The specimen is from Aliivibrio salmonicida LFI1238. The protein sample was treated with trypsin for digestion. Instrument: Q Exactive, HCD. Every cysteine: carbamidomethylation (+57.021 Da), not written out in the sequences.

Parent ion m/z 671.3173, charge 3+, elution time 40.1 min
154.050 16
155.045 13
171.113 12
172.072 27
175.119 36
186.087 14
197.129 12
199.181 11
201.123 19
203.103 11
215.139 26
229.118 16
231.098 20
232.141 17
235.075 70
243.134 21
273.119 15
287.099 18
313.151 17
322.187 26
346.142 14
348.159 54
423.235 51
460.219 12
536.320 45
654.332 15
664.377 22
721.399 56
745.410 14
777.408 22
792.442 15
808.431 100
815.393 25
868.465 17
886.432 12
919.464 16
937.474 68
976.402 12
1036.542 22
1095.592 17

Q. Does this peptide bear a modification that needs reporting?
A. No, there is none to report.

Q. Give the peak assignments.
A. y1 +R = 175.12, y2 +F = 322.19, y3 +T = 423.24, y4 +L = 536.32, y5 +Q = 664.38, y6 +G = 721.40, y7 +S = 808.43, y8 +E = 937.47, y9 +V = 1036.54, b2 +GN = 172.07, b3 +D = 287.10, b9 = 976.40, y8-H2O = 919.46, b2-NH3 = 155.05, int(GQ) = 186.09, int(LT-H2O) = 197.13, int(EV-CO) = 201.12, int(TE-CO) = 203.10, int(LT) = 215.14, int(EV) = 229.12, int(TE) = 231.10, int(SGQ) = 273.12, int(PTN) = 313.15, int(PTNF) = 460.22

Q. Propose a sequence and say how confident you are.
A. GNDPTNFTEVESGQLTFR
Estimated confidence: confident
Close rivals: nothing close

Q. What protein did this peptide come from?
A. 2',3'-cyclic-nucleotide 2'-phosphodiesterase/3'-nucleotidase (cpdB, B6ELP1), residues 428 to 445.

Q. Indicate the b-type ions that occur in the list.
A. b2, b3 and b9.

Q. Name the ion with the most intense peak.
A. The ion at m/z 808.431 is y7, corresponding to the last 7 residues (SGQLTFR), charge 1+.

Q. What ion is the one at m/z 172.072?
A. At m/z 172.072 the ion is b2, which denotes the first 2 residues (GN), charge 1+.